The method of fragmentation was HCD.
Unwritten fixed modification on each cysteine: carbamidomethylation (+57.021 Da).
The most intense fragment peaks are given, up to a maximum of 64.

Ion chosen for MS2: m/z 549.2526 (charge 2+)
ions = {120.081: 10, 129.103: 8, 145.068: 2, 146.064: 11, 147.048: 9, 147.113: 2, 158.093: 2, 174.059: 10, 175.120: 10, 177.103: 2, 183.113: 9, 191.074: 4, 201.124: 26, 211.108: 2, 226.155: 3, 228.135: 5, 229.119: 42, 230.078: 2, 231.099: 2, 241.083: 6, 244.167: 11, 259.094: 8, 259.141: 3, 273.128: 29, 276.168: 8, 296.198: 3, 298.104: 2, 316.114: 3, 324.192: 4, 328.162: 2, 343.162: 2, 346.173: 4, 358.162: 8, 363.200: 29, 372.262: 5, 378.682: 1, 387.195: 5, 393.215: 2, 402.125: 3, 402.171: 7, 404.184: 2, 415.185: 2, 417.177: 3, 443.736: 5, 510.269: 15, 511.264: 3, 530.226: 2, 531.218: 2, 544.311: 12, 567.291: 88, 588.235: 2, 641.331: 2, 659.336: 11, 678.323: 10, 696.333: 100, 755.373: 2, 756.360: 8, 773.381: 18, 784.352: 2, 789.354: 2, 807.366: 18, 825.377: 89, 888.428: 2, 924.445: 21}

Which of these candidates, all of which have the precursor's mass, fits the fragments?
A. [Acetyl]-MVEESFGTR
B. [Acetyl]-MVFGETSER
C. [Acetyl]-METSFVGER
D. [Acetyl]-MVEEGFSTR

Choose D, [Acetyl]-MVEEGFSTR.

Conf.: confident, 99%
Interpreted peaks:
- immonium F, 120.081
- a1, 146.064
- y1-NH3, 158.093
- b1, 174.059
- y1, 175.120
- internal VE-CO, 201.124
- internal VE-H2O, 211.108
- internal VE, 229.119
- internal EE-CO, 231.099
- internal EE-H2O, 241.083
- internal EE, 259.094
- y2-NH3, 259.141
- b2, 273.128
- y2, 276.168
- internal EEG-H2O, 298.104
- internal EEG, 316.114
- y3-NH3, 346.173
- internal VEE, 358.162
- y3, 363.200
- b3, 402.171
- y7-H2O++, 404.184
- internal VEEG, 415.185
- y4, 510.269
- b4, 531.218
- y5, 567.291
- b5, 588.235
- y6-H2O, 678.323
- y6, 696.333
- y7-H2O, 807.366
- y7, 825.377
- y8, 924.445